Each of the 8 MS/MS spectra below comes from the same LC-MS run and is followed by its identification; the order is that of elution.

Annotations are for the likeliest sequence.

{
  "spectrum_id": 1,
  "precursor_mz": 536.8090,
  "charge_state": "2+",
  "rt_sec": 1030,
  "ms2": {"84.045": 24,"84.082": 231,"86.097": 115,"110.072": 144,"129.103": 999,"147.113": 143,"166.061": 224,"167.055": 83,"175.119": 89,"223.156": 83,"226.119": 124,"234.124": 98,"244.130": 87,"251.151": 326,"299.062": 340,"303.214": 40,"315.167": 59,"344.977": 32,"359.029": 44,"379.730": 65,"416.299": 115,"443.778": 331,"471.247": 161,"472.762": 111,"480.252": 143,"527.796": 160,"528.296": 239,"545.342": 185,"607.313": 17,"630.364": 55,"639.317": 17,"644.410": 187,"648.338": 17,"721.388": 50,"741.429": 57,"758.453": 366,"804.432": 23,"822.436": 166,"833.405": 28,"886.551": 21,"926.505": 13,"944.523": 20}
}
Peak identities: 147.113 y(1) | 303.214 y(2) | 416.299 y(3) | 545.342 y(4) | 644.410 y(5) | 758.453 y(6) | 379.730 y(6)^2 | 886.551 y(7) | 443.778 y(7)^2 | 315.167 b(3) | 926.505 b(8) | 129.103 y(1)-18 | 741.429 y(6)-17 | 639.317 b(6)-18 | 528.296 prec-17^2 | 84.045 E-18 immonium | 84.082 K-17 immonium | 86.097 L/I immonium
Likeliest peptide: ADKNVELRK
Match confidence: 99%
Matched intensity: 55% | Organism: Mus musculus | Observed mass: 1071.603 Da

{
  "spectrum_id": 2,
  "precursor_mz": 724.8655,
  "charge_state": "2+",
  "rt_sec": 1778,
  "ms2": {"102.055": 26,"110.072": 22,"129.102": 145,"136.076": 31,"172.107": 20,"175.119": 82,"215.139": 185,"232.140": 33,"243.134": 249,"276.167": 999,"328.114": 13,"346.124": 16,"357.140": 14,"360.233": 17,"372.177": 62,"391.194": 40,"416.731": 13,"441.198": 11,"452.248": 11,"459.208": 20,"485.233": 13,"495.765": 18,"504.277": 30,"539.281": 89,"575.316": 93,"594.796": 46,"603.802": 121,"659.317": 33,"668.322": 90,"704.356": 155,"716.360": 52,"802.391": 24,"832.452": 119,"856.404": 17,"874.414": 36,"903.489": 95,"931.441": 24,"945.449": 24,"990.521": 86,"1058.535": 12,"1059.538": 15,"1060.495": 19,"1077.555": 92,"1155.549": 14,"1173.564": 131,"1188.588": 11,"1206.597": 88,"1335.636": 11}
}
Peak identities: 175.119 y(1) | 276.167 y(2) | 391.194 y(3) | 504.277 y(4) | 575.316 y(5) | 704.356 y(6) | 832.452 y(7) | 416.731 y(7)^2 | 903.489 y(8) | 452.248 y(8)^2 | 990.521 y(9) | 495.765 y(9)^2 | 1077.555 y(10) | 539.281 y(10)^2 | 1206.597 y(11) | 603.802 y(11)^2 | 1335.636 y(12) | 668.322 y(12)^2 | 243.134 b(2) | 372.177 b(3) | 459.208 b(4) | 874.414 b(8) | 945.449 b(9) | 1058.535 b(10) | 1173.564 b(11) | 1059.538 y(10)-18 | 1188.588 y(11)-18 | 594.796 y(11)-18^2 | 659.317 y(12)-18^2 | 441.198 b(4)-18 | 856.404 b(8)-18 | 1155.549 b(11)-18 | 215.139 a(2) | 328.114 internal EES-18 | 346.124 internal EES | 102.055 E immonium
Likeliest peptide: LEESSAKEALDTR
Match confidence: 99%
Matched intensity: 88% | Organism: Mus musculus | Observed mass: 1447.716 Da

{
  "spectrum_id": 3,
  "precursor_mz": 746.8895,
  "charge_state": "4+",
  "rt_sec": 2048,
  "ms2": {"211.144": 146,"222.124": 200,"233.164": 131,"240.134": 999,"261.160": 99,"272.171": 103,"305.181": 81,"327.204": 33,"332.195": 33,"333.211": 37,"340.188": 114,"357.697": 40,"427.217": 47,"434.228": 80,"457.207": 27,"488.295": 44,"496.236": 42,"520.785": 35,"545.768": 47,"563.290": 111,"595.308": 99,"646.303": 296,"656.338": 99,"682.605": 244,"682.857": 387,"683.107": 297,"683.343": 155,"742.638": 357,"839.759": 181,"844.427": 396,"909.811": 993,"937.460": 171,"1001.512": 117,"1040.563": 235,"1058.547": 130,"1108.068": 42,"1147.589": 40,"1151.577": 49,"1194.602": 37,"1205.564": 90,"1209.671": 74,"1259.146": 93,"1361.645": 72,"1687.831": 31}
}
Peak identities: 305.181 y(3) | 434.228 y(4) | 646.303 y(6) | 545.768 y(10)^2 | 1205.564 y(11) | 1361.645 y(13) | 1687.831 y(16) | 844.427 y(16)^2 | 563.290 y(16)^3 | 937.460 y(18)^2 | 1001.512 y(19)^2 | 1194.602 y(23)^2 | 1259.146 y(24)^2 | 839.759 y(24)^3 | 909.811 y(26)^3 | 682.605 y(26)^4 | 240.134 b(2)-18 | 427.217 b(8)-17^2 | 1209.671 b(23)-18^2 | 327.204 a(3) | 742.638 prec-17^4 | 211.144 internal PI | 340.188 internal PIE | 682.857 y(26)^4 13C | 683.107 y(26)^4 13C2
Likeliest peptide: EKPIESSVIKADPTKGVDQTSKPDETGK
Match confidence: 90%
Matched intensity: 77% | Organism: Mus musculus | Observed mass: 2983.529 Da

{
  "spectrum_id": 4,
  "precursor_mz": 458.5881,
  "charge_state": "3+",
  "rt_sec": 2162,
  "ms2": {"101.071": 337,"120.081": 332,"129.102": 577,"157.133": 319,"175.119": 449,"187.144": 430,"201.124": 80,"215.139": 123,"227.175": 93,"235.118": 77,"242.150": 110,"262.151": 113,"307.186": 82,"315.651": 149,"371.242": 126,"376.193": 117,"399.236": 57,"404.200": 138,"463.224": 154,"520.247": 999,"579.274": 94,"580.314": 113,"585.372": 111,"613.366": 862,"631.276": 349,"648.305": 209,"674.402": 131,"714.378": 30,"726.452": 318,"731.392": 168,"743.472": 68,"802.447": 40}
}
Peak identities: 175.119 y(1) | 262.151 y(2) | 376.193 y(3) | 463.224 y(4) | 520.247 y(5) | 648.305 y(6) | 580.314 y(10)^2 | 215.139 b(2) | 371.242 b(3) | 613.366 b(5) | 307.186 b(5)^2 | 726.452 b(6) | 631.276 y(6)-17 | 315.651 y(6)-18^2 | 187.144 a(2) | 585.372 a(5) | 242.150 internal LQ | 399.236 internal RLE | 101.071 Q immonium
Likeliest peptide: TIRLELQGSNSR
Match confidence: 99%
Matched intensity: 71% | Organism: Mus musculus | Observed mass: 1372.742 Da

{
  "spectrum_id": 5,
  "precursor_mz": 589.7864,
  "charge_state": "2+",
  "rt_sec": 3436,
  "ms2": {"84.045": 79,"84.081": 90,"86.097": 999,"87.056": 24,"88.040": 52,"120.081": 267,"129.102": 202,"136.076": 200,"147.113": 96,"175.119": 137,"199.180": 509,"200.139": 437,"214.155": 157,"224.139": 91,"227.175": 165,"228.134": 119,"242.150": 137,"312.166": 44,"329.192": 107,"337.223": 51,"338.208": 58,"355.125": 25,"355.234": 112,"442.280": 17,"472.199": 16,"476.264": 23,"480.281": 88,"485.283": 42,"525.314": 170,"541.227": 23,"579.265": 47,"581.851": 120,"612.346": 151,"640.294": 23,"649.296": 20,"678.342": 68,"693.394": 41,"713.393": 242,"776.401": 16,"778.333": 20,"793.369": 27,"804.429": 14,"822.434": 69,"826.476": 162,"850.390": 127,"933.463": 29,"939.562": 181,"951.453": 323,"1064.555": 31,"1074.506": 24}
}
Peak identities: 175.119 y(1) | 476.264 y(4) | 678.342 y(6) | 793.369 y(7) | 850.390 y(8) | 228.134 b(2) | 87.056 a(1) | 200.139 a(2) | 86.097 L/I immonium | 88.040 D immonium
Likeliest peptide: NLTGDVCAVMR
Match confidence: 99%
Matched intensity: 32% | Organism: Mus musculus | Observed mass: 1177.558 Da
Probable second peptide in the scan: LLEENVSVFK [z=2] - 147.113 y(1) | 227.175 b(2) | 480.281 y(4) | 693.394 y(6) | 822.434 y(7) | 1064.555 y(9)

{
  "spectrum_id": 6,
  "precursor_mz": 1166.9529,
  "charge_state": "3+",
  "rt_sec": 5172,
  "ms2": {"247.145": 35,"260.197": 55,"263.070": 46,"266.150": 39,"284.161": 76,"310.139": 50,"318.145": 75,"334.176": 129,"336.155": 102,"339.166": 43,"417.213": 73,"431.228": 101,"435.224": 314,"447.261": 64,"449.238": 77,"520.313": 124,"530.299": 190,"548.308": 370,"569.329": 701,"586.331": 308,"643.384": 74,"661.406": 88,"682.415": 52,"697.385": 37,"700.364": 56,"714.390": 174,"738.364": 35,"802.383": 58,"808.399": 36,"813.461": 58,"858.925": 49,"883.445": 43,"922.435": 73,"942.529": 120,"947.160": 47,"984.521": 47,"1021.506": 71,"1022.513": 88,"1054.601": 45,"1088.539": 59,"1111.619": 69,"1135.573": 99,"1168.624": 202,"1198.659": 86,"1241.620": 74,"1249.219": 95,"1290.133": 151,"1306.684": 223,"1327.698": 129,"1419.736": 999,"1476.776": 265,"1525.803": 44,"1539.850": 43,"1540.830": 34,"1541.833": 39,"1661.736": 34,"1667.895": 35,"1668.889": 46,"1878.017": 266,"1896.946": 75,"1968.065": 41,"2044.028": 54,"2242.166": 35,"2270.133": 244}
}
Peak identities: 260.197 y(2) | 569.329 y(5) | 682.415 y(6) | 942.529 y(8) | 1541.833 y(13) | 1306.684 y(23)^2 | 1419.736 y(25)^2 | 1525.803 y(27)^2 | 449.238 b(4) | 548.308 b(5) | 1327.698 b(24)^2 | 284.161 b(3)-18 | 431.228 b(4)-18 | 530.299 b(5)-18 | 643.384 b(6)-18 | 520.313 a(5) | 247.145 internal FV | 310.139 internal PPD | 318.145 internal TSF-18 | 334.176 internal SFV | 336.155 internal TSF | 435.224 internal TSFV | 447.261 internal SFVI
Likeliest peptide: ITSFVIPEPSLTSQTVQEVSREQPYLPPDIK
Match confidence: 90%
Matched intensity: 54% | Organism: Mus musculus | Observed mass: 3497.837 Da

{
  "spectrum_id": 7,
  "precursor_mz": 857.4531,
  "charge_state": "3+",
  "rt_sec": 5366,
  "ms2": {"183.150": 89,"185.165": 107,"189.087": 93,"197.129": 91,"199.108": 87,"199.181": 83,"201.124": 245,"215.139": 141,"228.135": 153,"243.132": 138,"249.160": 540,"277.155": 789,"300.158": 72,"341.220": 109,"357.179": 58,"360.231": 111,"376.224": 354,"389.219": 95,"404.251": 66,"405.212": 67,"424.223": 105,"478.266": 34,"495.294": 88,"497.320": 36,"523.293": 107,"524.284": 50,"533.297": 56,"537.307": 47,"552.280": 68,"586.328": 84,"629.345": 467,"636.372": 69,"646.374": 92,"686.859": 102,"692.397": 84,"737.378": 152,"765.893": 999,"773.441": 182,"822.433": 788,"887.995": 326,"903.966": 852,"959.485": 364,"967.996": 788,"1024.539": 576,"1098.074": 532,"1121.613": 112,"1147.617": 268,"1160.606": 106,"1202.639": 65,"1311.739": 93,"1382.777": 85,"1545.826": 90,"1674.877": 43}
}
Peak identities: 629.345 y(12)^2 | 686.859 y(13)^2 | 737.378 y(14)^2 | 765.893 y(15)^2 | 822.433 y(16)^2 | 903.966 y(17)^2 | 967.996 y(18)^2 | 1024.539 y(19)^2 | 1098.074 y(20)^2 | 1147.617 y(21)^2 | 277.155 b(2) | 376.224 b(3) | 523.293 b(4) | 636.372 b(5) | 959.485 y(18)-17^2 | 249.160 a(2) | 495.294 a(4) | 228.135 internal GVA | 341.220 internal VAAV | 360.231 internal LVF | 389.219 internal FLQ | 405.212 internal LQY | 552.280 internal FLQY
Likeliest peptide: YLVFLQYLGTDFNGVAAVRGNPR
Match confidence: 90%
Matched intensity: 74% | Organism: Mus musculus | Observed mass: 2569.337 Da

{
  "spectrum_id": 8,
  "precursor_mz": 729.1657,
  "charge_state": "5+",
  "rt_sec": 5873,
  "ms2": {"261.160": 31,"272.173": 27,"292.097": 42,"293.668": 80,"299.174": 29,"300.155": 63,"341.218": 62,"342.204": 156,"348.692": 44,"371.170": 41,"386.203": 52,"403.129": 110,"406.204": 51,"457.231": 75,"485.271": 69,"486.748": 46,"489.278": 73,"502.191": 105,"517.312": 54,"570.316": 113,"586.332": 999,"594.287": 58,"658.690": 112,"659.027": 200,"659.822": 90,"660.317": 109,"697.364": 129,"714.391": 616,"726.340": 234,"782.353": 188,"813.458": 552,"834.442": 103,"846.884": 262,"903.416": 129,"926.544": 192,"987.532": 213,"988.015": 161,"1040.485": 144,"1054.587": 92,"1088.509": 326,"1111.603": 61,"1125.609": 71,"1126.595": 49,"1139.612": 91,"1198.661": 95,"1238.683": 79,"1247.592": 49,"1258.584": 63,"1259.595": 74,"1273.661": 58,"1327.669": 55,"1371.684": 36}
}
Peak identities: 406.204 y(4) | 697.364 y(6) | 1247.592 y(10) | 659.822 y(11)^2 | 782.353 y(13)^2 | 846.884 y(14)^2 | 903.416 y(15)^2 | 1088.509 y(18)^2 | 342.204 b(3) | 457.231 b(4) | 570.316 b(5) | 1327.669 b(23)-17^2 | 300.155 internal VEA | 371.170 internal PSW | 386.203 internal KQE | 485.271 internal KQEV
Likeliest peptide: DLLDLLVEAKQEVPSWLENMAFEHHYKGSSR
Match confidence: 90%
Matched intensity: 26% | Organism: Mus musculus | Observed mass: 3640.792 Da

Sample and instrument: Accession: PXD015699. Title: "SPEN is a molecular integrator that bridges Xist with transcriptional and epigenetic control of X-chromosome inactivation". Derived from Mus musculus. Experimental condition: material: nuclear extract; extract: GFP-trap immunoprecipitate. The peptides result from digestion with trypsin. Recorded with HCD fragmentation (instrument: Q Exactive HF-X).